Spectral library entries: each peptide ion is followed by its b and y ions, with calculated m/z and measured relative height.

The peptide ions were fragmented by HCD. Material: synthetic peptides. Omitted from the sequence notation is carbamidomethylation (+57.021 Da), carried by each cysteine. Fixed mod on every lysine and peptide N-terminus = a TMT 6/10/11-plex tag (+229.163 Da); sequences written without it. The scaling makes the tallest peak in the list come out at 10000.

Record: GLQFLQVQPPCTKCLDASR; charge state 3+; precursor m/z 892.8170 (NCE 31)
```text
175.119 <1177> y1
333.188 <4707> y3
400.276 <588> b2
528.334 <1177> b3
675.403 <2942> b4
767.389 <10000> y11^2+
788.487 <2354> b5
831.419 <1177> y12^2+
916.545 <3530> b6
944.982 <588> y14^2+
1001.524 <1177> y15^2+
1015.614 <2942> b7
1075.058 <1177> y16^2+
1139.088 <588> y17^2+
1143.672 <5293> b8
1172.631 <3530> b16^2+
1251.666 <1177> b18^2+
1436.719 <1177> y10
1533.771 <3530> y11
```

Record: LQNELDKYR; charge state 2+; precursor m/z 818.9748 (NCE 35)
```text
175.119 <4099> y1
338.182 <1000> y2
343.254 <5601> b1
471.313 <2400> b2
585.356 <1200> b3
647.851 <700> y8^2+
650.387 <600> b7^2+
695.440 <10000> y3
714.398 <1801> b4
731.919 <1700> b8^2+
827.482 <1100> b5
923.551 <1700> y5
942.509 <5601> b6
1052.594 <600> y6
1166.637 <1000> y7
1294.695 <1000> y8
```

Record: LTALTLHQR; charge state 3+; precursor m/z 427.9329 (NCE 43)
```text
175.119 <7202> y1
220.622 <2500> y3^2+
303.178 <3301> y2
343.254 <6899> b1
440.236 <4500> y3
444.302 <9800> b2
515.339 <10000> b3
553.320 <2200> y4
628.423 <2500> b4
654.368 <1600> y5
729.471 <500> b5
767.452 <200> y6
```

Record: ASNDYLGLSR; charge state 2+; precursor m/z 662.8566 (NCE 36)
```text
175.119 <8198> y1
262.151 <900> y2
301.207 <2400> b1
388.239 <1400> b2
432.257 <900> y4
502.282 <700> b3
545.341 <1100> y5
617.309 <10000> b4
708.404 <7402> y6
780.373 <4199> b5
823.431 <700> y7
893.457 <1700> b6
950.478 <3501> b7
1024.506 <1700> y9
1063.562 <1100> b8
1150.594 <1400> b9
```